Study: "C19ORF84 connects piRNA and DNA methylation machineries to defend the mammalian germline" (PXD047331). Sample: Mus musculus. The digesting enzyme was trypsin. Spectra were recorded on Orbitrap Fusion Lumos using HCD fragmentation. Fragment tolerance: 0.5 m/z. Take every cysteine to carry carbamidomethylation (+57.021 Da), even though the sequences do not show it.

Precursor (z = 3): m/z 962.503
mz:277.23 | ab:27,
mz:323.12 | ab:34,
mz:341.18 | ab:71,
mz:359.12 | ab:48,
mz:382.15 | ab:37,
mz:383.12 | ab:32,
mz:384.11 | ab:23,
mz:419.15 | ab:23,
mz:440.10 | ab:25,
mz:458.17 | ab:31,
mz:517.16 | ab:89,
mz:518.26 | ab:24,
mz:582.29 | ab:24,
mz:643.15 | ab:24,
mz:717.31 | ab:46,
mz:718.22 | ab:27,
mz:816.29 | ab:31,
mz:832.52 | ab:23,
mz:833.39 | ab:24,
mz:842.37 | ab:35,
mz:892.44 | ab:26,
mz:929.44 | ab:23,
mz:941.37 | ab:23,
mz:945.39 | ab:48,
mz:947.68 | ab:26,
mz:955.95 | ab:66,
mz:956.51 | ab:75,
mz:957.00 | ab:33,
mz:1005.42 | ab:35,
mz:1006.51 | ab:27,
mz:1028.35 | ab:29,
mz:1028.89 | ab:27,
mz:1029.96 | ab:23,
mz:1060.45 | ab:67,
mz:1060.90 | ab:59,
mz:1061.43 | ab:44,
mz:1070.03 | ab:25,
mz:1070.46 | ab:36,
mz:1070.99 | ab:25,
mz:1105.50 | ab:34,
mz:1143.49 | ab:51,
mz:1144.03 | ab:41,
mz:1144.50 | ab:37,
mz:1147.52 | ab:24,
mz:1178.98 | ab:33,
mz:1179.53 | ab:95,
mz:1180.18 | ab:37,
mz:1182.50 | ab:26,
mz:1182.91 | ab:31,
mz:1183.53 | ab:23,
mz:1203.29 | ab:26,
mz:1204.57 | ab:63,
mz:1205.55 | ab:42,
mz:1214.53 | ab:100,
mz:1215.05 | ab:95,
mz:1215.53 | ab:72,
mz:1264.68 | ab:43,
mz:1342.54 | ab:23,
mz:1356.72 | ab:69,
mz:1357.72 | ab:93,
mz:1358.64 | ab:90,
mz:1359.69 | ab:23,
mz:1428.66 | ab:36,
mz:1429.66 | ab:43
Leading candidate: ETQVAAM(ox)EVGGITQHIGAFLVSLPSGEK
Certainty: fairly confident, 90%
Alternatives: none
Mods: oxidation on M7
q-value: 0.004
Residues whose order the peaks leave open: E1-Q3, G10-I12, T13-I16, A18-F19, S22-L23, P24-K28
Peak labels: 359.12 -> b3, 440.10 -> b4-H2O, 458.17 -> b4, 517.16 -> y5, 518.26 -> y5 isotope, 582.29 -> b6-H2O, 717.31 -> y7, 718.22 -> y7 isotope, 816.29 -> y8, 832.52 -> b16-H2O²⁺, 833.39 -> y16-H2O²⁺ or b16-NH3²⁺, 842.37 -> y16²⁺, 929.44 -> y9, 955.95 -> y19²⁺, 1005.42 -> y20²⁺, 1070.46 -> y21²⁺, 1143.49 -> y22²⁺, 1147.52 -> y11, 1179.53 -> y23²⁺, 1204.57 -> y12, 1205.55 -> y12 isotope, 1214.53 -> y24²⁺